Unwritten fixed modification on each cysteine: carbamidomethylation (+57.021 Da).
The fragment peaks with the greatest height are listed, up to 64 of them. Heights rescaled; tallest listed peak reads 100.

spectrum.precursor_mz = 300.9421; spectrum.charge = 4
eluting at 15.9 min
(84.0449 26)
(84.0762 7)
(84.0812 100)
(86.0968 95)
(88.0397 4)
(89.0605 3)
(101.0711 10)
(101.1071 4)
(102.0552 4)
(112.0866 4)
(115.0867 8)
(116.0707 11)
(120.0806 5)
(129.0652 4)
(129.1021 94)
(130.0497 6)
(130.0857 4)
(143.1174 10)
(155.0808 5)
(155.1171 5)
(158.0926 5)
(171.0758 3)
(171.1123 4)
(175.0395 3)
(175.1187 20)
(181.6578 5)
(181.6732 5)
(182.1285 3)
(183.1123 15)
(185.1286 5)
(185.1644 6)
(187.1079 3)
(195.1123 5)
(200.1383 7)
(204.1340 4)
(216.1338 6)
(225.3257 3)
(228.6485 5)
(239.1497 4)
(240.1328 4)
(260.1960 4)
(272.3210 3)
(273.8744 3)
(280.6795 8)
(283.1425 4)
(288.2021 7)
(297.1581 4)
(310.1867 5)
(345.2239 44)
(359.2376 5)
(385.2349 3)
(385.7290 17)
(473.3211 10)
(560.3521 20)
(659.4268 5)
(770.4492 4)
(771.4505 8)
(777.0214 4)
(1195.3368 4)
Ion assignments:
175.1187,y1 +R
288.2021,y2 +I
345.2239,y3 +G
473.3211,y4 +K
560.3521,y5 +S
280.6795,y5^2
659.4268,y6 +V
158.0926,y1-17
228.6485,y4-17^2
770.4492,y7-17
385.2349,y7-18^2
385.7290,y7-17^2
84.0449,immonium Q-17
84.0812,immonium K-17
86.0968,immonium L/I
101.0711,immonium Q
101.1071,immonium K
112.0866,immonium R-17
Top hit: LKATQVSKGIR, probability 98%
Modified residues: none
Chemical formula: C52H97N17O15
Calculated monoisotopic mass: 1199.7350 Da
Precursor mass error: +3.6 ppm
Bonds covered: 6 of 10
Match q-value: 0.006
Precursor neutral mass: 1199.739 Da
Residues whose order the peaks leave open: L1-Q5

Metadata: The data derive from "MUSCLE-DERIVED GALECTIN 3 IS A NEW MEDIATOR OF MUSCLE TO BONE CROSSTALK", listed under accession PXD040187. Taxonomy: Mus musculus. Enzymatic digestion was performed using trypsin. Data were collected on Q Exactive.